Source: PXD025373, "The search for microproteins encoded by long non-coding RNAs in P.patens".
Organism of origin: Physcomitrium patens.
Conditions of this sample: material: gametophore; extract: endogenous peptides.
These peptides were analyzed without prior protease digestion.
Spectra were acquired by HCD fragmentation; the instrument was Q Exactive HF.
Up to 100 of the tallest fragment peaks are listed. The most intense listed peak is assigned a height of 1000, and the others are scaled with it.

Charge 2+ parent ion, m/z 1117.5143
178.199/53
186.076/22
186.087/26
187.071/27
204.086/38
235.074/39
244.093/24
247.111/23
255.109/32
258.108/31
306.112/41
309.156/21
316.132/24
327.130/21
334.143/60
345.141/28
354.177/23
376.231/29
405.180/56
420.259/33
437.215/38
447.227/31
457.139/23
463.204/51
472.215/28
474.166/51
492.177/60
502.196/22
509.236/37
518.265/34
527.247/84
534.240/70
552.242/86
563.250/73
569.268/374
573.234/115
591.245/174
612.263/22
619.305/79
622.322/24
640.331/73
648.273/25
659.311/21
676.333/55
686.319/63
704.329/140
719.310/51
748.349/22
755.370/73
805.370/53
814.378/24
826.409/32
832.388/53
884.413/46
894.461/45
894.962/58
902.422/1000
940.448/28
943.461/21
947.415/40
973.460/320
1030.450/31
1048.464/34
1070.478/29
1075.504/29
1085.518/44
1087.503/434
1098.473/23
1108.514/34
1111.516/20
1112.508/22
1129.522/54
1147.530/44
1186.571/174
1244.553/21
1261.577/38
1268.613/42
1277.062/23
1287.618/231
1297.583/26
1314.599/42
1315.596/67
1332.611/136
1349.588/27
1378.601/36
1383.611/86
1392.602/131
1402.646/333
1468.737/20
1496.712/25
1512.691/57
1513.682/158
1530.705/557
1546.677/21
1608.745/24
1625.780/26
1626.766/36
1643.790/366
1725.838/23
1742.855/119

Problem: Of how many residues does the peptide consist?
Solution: Residues: 21.

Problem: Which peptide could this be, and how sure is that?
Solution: GEASM(ox)VIQDTVNAPGERISDE [99%]

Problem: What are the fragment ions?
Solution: y8 = 902.422; y14 = 1530.705; y10 = 1087.503; y15 = 1643.790; y13 = 1402.646; y9 = 973.460; y12 = 1287.618; b6 = 591.245; y11 = 1186.571; y14-NH3 = 1513.682; b7 = 704.329; b13 = 1332.611; y16 = 1742.855; b6-H2O = 573.234; b6-CH4SO = 527.247; y5 = 619.305; a6 = 563.250; b7-CH4SO = 640.331; b13-NH3 = 1315.596; b7-H2O = 686.319; b5 = 492.177; int SM(ox)V = 334.143; y14-H2O = 1512.691; int ASM(ox)V = 405.180; a7 = 676.333; b11-H2O = 1129.522; b8 = 832.388; y7 = 805.370; b5-H2O = 474.166; y4 = 463.204; y8-H2O = 884.413; precursor-CH4SO 2+ = 1085.518; b11 = 1147.530; b13-CH4SO = 1268.613; b13-H2O = 1314.599; int ASM(ox) = 306.112; b9 = 947.415; int SM(ox) = 235.074; b12 = 1261.577; y15-NH3 = 1626.766; b10 = 1048.464; precursor-H2O 2+ = 1108.514; b3 = 258.108; b10-H2O = 1030.450; int SM(ox)VI = 447.227; y10-NH3 = 1070.478; b4 = 345.141; b2 = 187.071; int NA = 186.087; y15-H2O = 1625.780; int SM(ox)V-H2O = 316.132; b8-H2O = 814.378; int QD = 244.093; y16-NH3 = 1725.838; int M(ox)V = 247.111; y6 = 748.349; b4-H2O = 327.130; b12-NH3 = 1244.553

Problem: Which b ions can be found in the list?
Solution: b2, b3, b4, b5, b6, b7, b8, b9, b10, b11, b12 and b13.

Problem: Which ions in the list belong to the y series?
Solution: y4, y5, y6, y7, y8, y9, y10, y11, y12, y13, y14, y15 and y16.